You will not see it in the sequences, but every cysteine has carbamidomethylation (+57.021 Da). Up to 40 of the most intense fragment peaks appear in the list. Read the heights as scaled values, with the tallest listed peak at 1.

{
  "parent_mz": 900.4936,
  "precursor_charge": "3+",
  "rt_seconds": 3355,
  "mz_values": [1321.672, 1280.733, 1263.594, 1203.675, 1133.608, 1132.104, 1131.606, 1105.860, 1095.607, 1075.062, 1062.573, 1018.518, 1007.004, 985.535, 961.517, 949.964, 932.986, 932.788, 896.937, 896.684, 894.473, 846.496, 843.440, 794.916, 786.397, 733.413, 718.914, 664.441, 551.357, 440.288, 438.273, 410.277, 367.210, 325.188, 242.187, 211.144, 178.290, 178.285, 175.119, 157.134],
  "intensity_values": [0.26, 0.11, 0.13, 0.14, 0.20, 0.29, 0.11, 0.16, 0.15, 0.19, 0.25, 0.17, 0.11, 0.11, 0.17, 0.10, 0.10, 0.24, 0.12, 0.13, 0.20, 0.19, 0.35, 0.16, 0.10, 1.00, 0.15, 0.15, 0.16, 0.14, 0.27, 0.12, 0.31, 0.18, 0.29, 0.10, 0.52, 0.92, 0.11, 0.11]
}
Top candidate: LPNILLN[+0.9840]GTTGIAVGMATDIPPHNLR
ID confidence: uncertain, 40%
Observed mass: 2698.459 Da
Annotation:
  175.119 y1
  211.144 b2
  325.188 b3
  367.210 y6++
  410.277 a4
  438.273 b4
  551.357 b5
  664.441 b6
  733.413 y6
  846.496 y7
  961.517 y8
  1018.518 y20++
  1062.573 y9
  1075.062 y21++
  1095.607 b11
  1131.606 y22++
  1133.608 y10
  1321.672 y12

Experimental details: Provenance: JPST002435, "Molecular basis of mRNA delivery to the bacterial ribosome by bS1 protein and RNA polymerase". The analysed material came from Escherichia coli. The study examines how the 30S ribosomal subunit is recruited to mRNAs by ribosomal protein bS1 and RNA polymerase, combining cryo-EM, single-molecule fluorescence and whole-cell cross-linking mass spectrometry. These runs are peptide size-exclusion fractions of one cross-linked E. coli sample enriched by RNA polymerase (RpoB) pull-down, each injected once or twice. Conditions of this sample: fraction: peptide SEC fraction 6. Enzyme: trypsin. Instrument: Orbitrap Fusion Lumos; fragmentation: HCD.